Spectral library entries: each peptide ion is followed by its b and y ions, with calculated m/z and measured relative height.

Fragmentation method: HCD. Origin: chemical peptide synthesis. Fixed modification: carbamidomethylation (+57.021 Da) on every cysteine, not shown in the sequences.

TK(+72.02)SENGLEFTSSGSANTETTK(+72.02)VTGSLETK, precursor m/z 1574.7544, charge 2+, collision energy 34
248.160(0.41) [y2]
302.171(0.34) [b2]
389.203(0.29) [b3]
634.341(0.72) [y6]
735.388(1.00) [y7]
834.457(0.42) [y8]

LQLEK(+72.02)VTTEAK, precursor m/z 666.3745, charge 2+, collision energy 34
147.113(0.15) [y1]
218.150(0.26) [y2]
242.150(0.99) [b2]
347.193(0.09) [y3]
355.234(0.09) [b3]
424.740(0.03) [y7²⁺]
448.240(0.23) [y4]
484.277(0.04) [b4]
489.261(0.02) [y8²⁺]
545.803(0.03) [y9²⁺]
549.288(0.51) [y5]
609.832(0.01) [y10²⁺]
648.356(0.41) [y6]
684.393(0.02) [b5]
848.472(0.40) [y7]
977.515(0.54) [y8]
1090.599(1.00) [y9]
1218.658(0.03) [y10]

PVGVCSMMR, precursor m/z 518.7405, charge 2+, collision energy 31
175.119(0.17) [y1]
197.128(0.31) [b2]
254.150(0.15) [b3]
306.159(0.02) [y2]
353.218(0.05) [b4]
392.169(0.01) [y6²⁺]
437.200(0.04) [y3]
470.214(0.02) [y8²⁺]
524.232(0.06) [y4]
600.281(0.01) [b6]
684.263(0.16) [y5]
783.331(0.07) [y6]
840.352(1.00) [y7]
939.421(0.28) [y8]

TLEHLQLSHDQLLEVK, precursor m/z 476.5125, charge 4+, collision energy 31
147.113(1.00) [y1]
215.139(0.49) [b2]
246.181(0.77) [y2]
418.237(0.03) [b7²⁺]
481.241(0.03) [b4]
488.308(0.27) [y4]
491.272(0.38) [y8²⁺]
520.623(0.32) [y13³⁺]
530.283(0.14) [b9²⁺]
534.788(0.09) [y9²⁺]
563.637(0.59) [y14³⁺]
586.312(0.07) [b15³⁺]
587.796(0.02) [b10²⁺]
591.330(0.21) [y10²⁺]
594.325(0.03) [b5]
601.392(0.08) [y5]
651.826(0.08) [b11²⁺]
655.359(0.16) [y11²⁺]
708.367(0.20) [b12²⁺]
711.901(0.33) [y12²⁺]
729.451(0.16) [y6]
764.910(0.01) [b13²⁺]
780.431(0.05) [y13²⁺]
844.477(0.14) [y7]
922.499(0.13) [b8]
981.536(0.08) [y8]
1068.568(0.01) [y9]

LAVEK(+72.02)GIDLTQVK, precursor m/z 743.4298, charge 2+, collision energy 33
147.113(0.13) [y1]
185.128(0.67) [b2]
246.181(0.15) [y2]
284.197(0.19) [b3]
374.240(0.11) [y3]
413.239(0.09) [b4]
475.287(0.26) [y4]
537.314(0.09) [y9²⁺]
588.372(0.22) [y5]
601.835(0.02) [y10²⁺]
613.356(0.04) [b5]
651.369(0.01) [y11²⁺]
670.377(0.04) [b6]
703.398(0.38) [y6]
783.461(0.02) [b7]
816.483(0.15) [y7]
873.504(1.00) [y8]
898.488(0.03) [b8]
1073.620(0.45) [y9]
1202.663(0.35) [y10]
1301.731(0.11) [y11]
1372.768(0.03) [y12]

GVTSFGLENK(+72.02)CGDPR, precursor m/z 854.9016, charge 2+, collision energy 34
157.097(0.05) [b2]
175.119(0.06) [y1]
258.145(0.04) [b3]
272.172(1.00) [y2]
345.177(0.01) [b4]
387.199(0.01) [y3]
444.220(0.02) [y4]
492.245(0.01) [b5]
549.267(0.01) [b6]
662.351(0.01) [b7]
804.367(0.01) [y6]
918.410(0.01) [y7]
1047.452(0.01) [y8]
1105.552(0.01) [b10]
1217.558(0.04) [y10]
1322.604(0.02) [b12]
1451.658(0.03) [y12]

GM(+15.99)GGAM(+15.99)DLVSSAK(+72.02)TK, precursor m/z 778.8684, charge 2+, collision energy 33
147.113(0.21) [y1]
205.064(0.25) [b2]
248.160(0.39) [y2]
262.086(0.17) [b3]
319.107(0.05) [b4]
390.144(0.06) [b5]
448.277(0.34) [y3]
519.314(0.21) [y4]
537.180(0.06) [b6]
606.346(0.27) [y5]
652.207(0.03) [b7]
676.840(0.14) [y13²⁺]
693.378(1.00) [y6]
792.446(0.65) [y7]
905.530(0.20) [y8]
1020.557(0.31) [y9]
1167.593(0.07) [y10]
1352.673(0.07) [y13]

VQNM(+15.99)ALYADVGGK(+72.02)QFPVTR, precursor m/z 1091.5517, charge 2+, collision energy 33
175.119(0.28) [y1]
228.134(0.17) [b2]
276.167(0.05) [y2]
342.177(0.22) [b3]
472.288(0.55) [y4]
489.213(0.09) [b4]
560.250(0.12) [b5]
619.356(0.22) [y5]
673.334(0.06) [b6]
747.415(0.17) [y6]
947.531(0.05) [y7]
1004.552(0.18) [y8]
1061.574(0.78) [y9]
1160.642(0.68) [y10]
1275.669(0.69) [y11]
1346.706(1.00) [y12]
1509.770(0.95) [y13]
1622.854(0.41) [y14]
1693.891(0.20) [y15]

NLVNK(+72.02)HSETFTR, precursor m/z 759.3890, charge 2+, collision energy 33
175.119(0.20) [y1]
228.134(0.78) [b2]
276.167(0.09) [y2]
327.203(0.32) [b3]
423.235(0.09) [y3]
439.212(0.12) [y7²⁺]
441.246(0.07) [b4]
524.283(0.24) [y4]
539.270(0.14) [y8²⁺]
596.291(0.18) [y9²⁺]
641.362(0.08) [b5]
645.826(0.27) [y10²⁺]
653.325(0.19) [y5]
702.367(0.08) [y11²⁺]
740.357(0.71) [y6]
778.421(0.05) [b6]
877.416(0.94) [y7]
1077.532(0.38) [y8]
1191.575(1.00) [y9]
1290.644(0.41) [y10]

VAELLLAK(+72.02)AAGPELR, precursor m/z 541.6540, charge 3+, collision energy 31
171.113(0.29) [b2]
175.119(0.72) [y1]
209.126(0.01) [y3²⁺]
257.653(0.42) [y4²⁺]
286.164(0.23) [y5²⁺]
288.203(0.27) [y2]
300.155(0.23) [b3]
321.682(0.03) [y6²⁺]
413.239(0.12) [b4]
417.246(0.01) [y3]
457.259(0.10) [y8²⁺]
514.298(0.48) [y4]
526.324(0.25) [b5]
571.320(0.84) [y5]
639.408(0.07) [b6]
642.357(0.74) [y6]
710.445(0.30) [b7]
713.394(1.00) [y7]
910.561(0.01) [b8]
913.510(0.14) [y8]
981.598(0.04) [b9]
984.547(0.17) [y9]
1097.631(0.10) [y10]
1210.715(0.04) [y11]

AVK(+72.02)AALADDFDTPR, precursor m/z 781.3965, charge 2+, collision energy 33
171.113(0.10) [b2]
175.119(0.15) [y1]
272.172(0.14) [y2]
371.229(0.64) [b3]
373.219(0.36) [y3]
442.266(0.19) [b4]
488.246(0.03) [y4]
513.303(0.14) [b5]
626.387(0.03) [b6]
635.315(0.30) [y5]
696.344(0.01) [y12²⁺]
750.342(0.30) [y6]
865.369(0.37) [y7]
936.406(0.76) [y8]
1049.490(0.69) [y9]
1120.527(0.93) [y10]
1191.564(1.00) [y11]
1391.680(0.16) [y12]